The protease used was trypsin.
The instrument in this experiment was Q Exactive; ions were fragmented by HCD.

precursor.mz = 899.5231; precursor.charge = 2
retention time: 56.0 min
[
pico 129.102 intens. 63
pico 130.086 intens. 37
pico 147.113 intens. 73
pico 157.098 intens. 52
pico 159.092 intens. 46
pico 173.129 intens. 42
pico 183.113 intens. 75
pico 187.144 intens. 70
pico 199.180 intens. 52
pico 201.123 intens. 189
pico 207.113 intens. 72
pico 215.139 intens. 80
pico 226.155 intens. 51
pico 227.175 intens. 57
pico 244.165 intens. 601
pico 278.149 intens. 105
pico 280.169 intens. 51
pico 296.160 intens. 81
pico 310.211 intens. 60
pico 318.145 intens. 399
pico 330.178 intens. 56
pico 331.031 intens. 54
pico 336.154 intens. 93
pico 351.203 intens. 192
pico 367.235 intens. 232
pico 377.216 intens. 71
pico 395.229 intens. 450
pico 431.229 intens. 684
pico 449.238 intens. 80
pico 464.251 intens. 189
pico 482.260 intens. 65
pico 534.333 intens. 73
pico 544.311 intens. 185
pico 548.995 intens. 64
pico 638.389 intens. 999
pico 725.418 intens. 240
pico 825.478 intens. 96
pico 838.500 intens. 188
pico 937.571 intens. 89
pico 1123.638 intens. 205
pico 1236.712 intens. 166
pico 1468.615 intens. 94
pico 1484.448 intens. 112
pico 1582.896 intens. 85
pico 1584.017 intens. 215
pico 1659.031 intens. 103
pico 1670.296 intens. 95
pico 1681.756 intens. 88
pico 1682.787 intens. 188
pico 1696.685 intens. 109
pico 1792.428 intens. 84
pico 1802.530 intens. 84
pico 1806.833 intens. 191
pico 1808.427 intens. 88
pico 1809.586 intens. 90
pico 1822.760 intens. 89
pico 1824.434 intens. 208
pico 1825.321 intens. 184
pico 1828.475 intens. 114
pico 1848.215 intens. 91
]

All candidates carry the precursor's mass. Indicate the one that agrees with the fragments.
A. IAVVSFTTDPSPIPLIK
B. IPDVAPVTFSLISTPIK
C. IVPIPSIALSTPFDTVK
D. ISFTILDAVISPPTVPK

Option: D; peptide: ISFTILDAVISPPTVPK. Matched b and y ions per candidate: 1 for A, 1 for B, 2 for C and 10 for D.

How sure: 99%
Assignments: 147.113 (y1) | 244.165 (y2) | 638.389 (y6) | 725.418 (y7) | 838.500 (y8) | 937.571 (y9) | 1123.638 (y11) | 1236.712 (y12) | 201.123 (b2) | 449.238 (b4) | 129.102 (y1-H2O) | 130.086 (y1-NH3) | 226.155 (y2-H2O) | 183.113 (b2-H2O) | 330.178 (b3-H2O) | 431.229 (b4-H2O) | 544.311 (b5-H2O) | 173.129 (a2) | 187.144 (internal TI-CO) | 199.180 (internal IL-CO) | 215.139 (internal TI) | 227.175 (internal IL) | 278.149 (internal PPT-H2O) | 296.160 (internal PPT) | 318.145 (internal SFT-H2O) | 336.154 (internal SFT) | 395.229 (internal ISPP)